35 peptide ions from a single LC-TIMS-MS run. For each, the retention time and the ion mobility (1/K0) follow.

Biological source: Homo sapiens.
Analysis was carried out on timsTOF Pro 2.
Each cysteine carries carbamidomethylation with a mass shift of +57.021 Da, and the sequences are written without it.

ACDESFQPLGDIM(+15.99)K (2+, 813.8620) RT 63.2 min; 1/K0 = 1.088
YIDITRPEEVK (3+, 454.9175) RT 50.4 min; 1/K0 = 0.835
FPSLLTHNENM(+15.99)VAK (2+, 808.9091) RT 54.8 min; 1/K0 = 1.107
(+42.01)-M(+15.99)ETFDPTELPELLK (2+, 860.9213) RT 100.8 min; 1/K0 = 1.114
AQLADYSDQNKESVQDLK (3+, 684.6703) RT 48.5 min; 1/K0 = 0.911
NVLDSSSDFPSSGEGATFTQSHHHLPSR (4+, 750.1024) RT 56.3 min; 1/K0 = 1.020
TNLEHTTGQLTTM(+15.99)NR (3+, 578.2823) RT 34.9 min; 1/K0 = 0.871
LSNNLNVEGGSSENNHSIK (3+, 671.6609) RT 38.4 min; 1/K0 = 1.001
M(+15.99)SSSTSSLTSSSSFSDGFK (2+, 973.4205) RT 58.7 min; 1/K0 = 1.167
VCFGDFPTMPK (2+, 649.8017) RT 73.0 min; 1/K0 = 0.974
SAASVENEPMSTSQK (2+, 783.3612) RT 33.7 min; 1/K0 = 1.032
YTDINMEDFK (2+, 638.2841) RT 60.5 min; 1/K0 = 0.972
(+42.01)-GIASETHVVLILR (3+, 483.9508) RT 64.2 min; 1/K0 = 0.867
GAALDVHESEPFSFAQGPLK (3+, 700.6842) RT 74.9 min; 1/K0 = 0.968
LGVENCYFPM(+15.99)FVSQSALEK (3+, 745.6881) RT 85.4 min; 1/K0 = 0.992
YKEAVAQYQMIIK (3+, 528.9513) RT 57.5 min; 1/K0 = 0.835
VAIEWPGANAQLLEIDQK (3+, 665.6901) RT 88.3 min; 1/K0 = 0.930
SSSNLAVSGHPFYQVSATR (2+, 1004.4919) RT 56.7 min; 1/K0 = 1.259
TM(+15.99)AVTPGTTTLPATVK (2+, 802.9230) RT 55.1 min; 1/K0 = 1.090
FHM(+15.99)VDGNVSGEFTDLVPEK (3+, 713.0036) RT 69.6 min; 1/K0 = 0.904
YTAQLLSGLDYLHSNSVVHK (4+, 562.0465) RT 73.5 min; 1/K0 = 0.842
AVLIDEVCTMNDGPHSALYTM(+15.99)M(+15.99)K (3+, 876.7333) RT 70.0 min; 1/K0 = 1.000
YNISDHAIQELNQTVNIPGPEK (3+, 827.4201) RT 75.6 min; 1/K0 = 0.966
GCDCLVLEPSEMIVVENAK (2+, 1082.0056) RT 85.0 min; 1/K0 = 1.226
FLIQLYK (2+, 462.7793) RT 72.4 min; 1/K0 = 0.813
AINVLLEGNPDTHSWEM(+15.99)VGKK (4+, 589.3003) RT 64.8 min; 1/K0 = 0.886
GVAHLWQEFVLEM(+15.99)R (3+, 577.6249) RT 80.2 min; 1/K0 = 0.847
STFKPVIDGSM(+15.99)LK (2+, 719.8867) RT 53.9 min; 1/K0 = 1.040
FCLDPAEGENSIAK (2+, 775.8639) RT 62.8 min; 1/K0 = 1.064
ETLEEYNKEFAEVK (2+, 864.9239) RT 58.1 min; 1/K0 = 1.136
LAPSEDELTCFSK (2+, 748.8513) RT 60.9 min; 1/K0 = 1.034
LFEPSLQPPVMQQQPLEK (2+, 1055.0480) RT 79.5 min; 1/K0 = 1.220
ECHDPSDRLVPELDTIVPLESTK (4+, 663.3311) RT 81.6 min; 1/K0 = 0.923
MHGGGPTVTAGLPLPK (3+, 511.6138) RT 59.0 min; 1/K0 = 0.870
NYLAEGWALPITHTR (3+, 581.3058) RT 75.4 min; 1/K0 = 0.900